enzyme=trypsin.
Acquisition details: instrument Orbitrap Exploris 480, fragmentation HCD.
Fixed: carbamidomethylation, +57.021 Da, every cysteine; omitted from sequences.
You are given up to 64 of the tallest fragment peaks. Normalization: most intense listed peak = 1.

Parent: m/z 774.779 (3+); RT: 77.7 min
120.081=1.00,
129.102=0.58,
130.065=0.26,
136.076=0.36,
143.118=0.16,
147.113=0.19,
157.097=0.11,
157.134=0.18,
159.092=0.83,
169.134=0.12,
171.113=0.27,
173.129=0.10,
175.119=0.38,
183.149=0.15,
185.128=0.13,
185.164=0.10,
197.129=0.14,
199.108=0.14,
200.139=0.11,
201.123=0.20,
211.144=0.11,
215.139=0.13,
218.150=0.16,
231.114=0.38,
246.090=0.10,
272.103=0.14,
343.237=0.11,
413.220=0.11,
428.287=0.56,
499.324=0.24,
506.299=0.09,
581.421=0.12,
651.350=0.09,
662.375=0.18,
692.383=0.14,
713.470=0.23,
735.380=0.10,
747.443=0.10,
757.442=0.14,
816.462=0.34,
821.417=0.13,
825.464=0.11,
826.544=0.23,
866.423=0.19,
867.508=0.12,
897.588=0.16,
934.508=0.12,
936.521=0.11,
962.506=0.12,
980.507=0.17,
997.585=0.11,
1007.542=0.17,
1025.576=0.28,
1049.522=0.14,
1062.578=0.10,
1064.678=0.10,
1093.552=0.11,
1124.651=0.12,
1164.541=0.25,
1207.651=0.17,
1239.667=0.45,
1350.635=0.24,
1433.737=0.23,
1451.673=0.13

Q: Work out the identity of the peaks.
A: y1 = 147.113 | y2 = 218.150 | y4 = 428.287 | y5 = 499.324 | y8 = 826.544 | y9 = 897.588 | b5 = 581.421 | b9 = 867.508 | b11 = 1025.576 | b12 = 1124.651 | b13 = 1239.667 | y1-H2O = 129.102 | y2-H2O = 200.139 | y2-NH3 = 201.123 | b2-NH3^2 = 120.081 | b10-H2O = 936.521 | a11 = 997.585 | immonium W = 159.092

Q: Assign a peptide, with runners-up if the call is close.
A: {"RVLIVGGGDSAVDWALTLAPIAK": "99%"}

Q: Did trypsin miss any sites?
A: 1 altogether: after R1.

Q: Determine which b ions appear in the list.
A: b5, b9, b11, b12 and b13.

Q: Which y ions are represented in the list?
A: y1, y2, y4, y5, y8 and y9.

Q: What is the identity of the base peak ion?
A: That's b2-NH3^2 at m/z 120.081, in other words the first 2 residues (RV), charge 2+ after loss of ammonia.